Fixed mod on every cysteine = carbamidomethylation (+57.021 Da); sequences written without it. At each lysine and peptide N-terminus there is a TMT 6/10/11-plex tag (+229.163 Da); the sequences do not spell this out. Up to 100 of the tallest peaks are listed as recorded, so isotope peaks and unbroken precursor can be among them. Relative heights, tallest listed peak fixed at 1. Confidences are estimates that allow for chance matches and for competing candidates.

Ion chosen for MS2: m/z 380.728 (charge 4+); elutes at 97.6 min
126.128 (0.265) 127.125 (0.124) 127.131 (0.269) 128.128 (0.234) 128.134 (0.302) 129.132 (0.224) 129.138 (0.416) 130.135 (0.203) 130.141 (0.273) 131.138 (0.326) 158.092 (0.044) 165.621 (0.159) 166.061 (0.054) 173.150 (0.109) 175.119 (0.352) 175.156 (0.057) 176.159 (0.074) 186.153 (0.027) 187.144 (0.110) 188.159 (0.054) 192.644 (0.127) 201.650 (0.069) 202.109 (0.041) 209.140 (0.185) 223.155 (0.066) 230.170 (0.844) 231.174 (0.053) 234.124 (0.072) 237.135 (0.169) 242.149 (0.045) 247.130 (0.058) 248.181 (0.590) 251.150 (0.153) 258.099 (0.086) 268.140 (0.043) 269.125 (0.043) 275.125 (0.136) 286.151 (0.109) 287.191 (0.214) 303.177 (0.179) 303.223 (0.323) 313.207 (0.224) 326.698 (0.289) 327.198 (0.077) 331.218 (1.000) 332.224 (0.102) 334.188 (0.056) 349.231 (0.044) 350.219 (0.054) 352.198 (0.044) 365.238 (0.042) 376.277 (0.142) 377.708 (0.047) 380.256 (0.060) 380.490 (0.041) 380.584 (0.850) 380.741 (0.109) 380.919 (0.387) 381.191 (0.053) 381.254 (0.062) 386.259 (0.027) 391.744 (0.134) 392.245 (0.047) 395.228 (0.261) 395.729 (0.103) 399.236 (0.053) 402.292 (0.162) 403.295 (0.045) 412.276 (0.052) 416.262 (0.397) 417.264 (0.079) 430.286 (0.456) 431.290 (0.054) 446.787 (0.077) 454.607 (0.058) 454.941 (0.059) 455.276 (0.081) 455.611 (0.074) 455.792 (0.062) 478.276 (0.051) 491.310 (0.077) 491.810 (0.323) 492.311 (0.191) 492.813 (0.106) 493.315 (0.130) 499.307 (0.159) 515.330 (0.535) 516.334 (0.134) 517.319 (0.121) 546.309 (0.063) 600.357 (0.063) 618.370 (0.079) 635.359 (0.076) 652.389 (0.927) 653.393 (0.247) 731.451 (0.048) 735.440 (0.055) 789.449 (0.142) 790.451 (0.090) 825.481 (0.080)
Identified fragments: 175.119 -> y1 | 303.177 -> y2 | 416.262 -> y3 | 515.330 -> y4 | 652.389 -> y5 | 326.698 -> y5^2 | 789.449 -> y6 | 395.228 -> y6^2 | 331.218 -> b1 | 430.286 -> b2 | 517.319 -> b3 | 618.370 -> b4 | 731.451 -> b5 | 158.092 -> y1-NH3 | 286.151 -> y2-NH3 | 399.236 -> y3-NH3 | 635.359 -> y5-NH3 | 412.276 -> b2-H2O | 499.307 -> b3-H2O | 600.357 -> b4-H2O | 303.223 -> a1 | 402.292 -> a2 | 209.140 -> internal HV-CO | 223.155 -> internal LH-CO | 237.135 -> internal HV | 242.149 -> internal LQ | 247.130 -> internal HH-CO | 251.150 -> internal LH | 275.125 -> internal HH | 334.188 -> internal TLH-H2O | 350.219 -> internal HVL | 352.198 -> internal TLH | 478.276 -> internal HVLQ | 230.170 -> intact tag | 126.128 -> reporter | 127.125 -> reporter | 127.131 -> reporter | 128.128 -> reporter | 128.134 -> reporter | 129.132 -> reporter | 129.138 -> reporter | 130.135 -> reporter | 130.141 -> reporter | 131.138 -> reporter | 231.174 -> intact tag 13C | 327.198 -> y5^2 13C | 332.224 -> b1 13C | 395.729 -> y6^2 13C | 403.295 -> a2 13C | 417.264 -> y3 13C | 431.290 -> b2 13C | 516.334 -> y4 13C | 653.393 -> y5 13C | 790.451 -> y6 13C
Proposed sequence: TVSTLHHVLQR (0.99)
PTMs: only the fixed ones | Elemental formula: C64[13C]4H115N20[15N]O18 | Calculated monoisotopic mass: 1518.8834 Da | Share of listed intensity explained: 67% | Bonds covered: 10 of 10 | Neutral mass: 1518.883 Da | Order not shown by the fragments: none

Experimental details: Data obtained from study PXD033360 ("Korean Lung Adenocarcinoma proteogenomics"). The sample was sourced from Homo sapiens. Sample details: material: lung tissue; clinical group: never-smoker lung adenocarcinoma without EGFR or ALK alteration; extract: tryptic peptides, high-pH reversed-phase fraction, global proteome; fraction: 11. The proteins were cleaved with trypsin. Data were collected with HCD fragmentation on Q Exactive.